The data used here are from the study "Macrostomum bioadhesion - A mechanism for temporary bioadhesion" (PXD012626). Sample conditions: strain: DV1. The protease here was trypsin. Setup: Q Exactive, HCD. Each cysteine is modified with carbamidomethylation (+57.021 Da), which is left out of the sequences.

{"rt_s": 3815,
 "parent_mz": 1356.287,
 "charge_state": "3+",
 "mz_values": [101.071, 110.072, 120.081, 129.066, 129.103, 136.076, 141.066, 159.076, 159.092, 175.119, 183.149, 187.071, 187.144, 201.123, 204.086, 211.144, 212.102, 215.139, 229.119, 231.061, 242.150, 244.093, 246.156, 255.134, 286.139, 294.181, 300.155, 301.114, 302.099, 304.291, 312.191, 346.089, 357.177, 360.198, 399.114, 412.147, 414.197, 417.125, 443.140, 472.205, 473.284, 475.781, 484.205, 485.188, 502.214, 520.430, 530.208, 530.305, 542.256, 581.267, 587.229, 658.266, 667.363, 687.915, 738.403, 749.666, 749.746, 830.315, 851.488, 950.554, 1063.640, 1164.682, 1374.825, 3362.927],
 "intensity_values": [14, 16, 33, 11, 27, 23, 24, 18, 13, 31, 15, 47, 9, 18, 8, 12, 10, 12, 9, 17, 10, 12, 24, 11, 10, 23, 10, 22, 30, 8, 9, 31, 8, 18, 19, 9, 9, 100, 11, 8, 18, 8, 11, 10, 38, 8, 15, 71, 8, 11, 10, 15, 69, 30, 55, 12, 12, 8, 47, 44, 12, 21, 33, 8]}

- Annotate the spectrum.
  175.119 is y1, 246.156 is y2, 360.198 is y3, 473.284 is y4, 530.305 is y5, 667.363 is y6, 738.403 is y7, 851.488 is y8, 950.554 is y9, 475.781 is y9^2+, 1063.640 is y10, 1164.682 is y11, 1374.825 is y13, 687.915 is y13^2+, 187.071 is b2, 302.099 is b3, 417.125 is b4, 530.208 is b5, 587.229 is b6, 658.266 is b7, 830.315 is b9, 399.114 is b4-H2O, 159.076 is a2, 502.214 is a5, 129.066 is int. GA, 183.149 is int. PL-CO, 187.144 is int. LT-CO, 201.123 is int. DI-CO, 211.144 is int. PL, 215.139 is int. LT, 229.119 is int. DI, 231.061 is int. DD, 242.150 is int. IGA, 244.093 is int. DQ, 286.139 is int. DIG, 294.181 is int. PLT-H2O, 301.114 is int. GDQ, 312.191 is int. PLT, 346.089 is int. DDD, 357.177 is int. DIGA, 414.197 is int. DQGL, 101.071 is imm(Q), 110.072 is imm(H), 120.081 is imm(F), 136.076 is imm(Y)

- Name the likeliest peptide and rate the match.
  ADDDIGAGDQGLMFGYATDETEECMPLTIVLAHGLNAR, 99%

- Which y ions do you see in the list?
  y1, y2, y3, y4, y5, y6, y7, y8, y9, y10, y11 and y13.

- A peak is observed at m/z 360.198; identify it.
  m/z 360.198 is assigned as y3, that is, the last 3 residues (NAR), charge 1+.

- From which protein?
  S-adenosylmethionine synthase (BOX15_Mlig014959g2, A0A267EMZ1), residues 120 to 157 (other genes whose proteins hold it: 3).

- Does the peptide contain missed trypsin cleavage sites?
  There are none.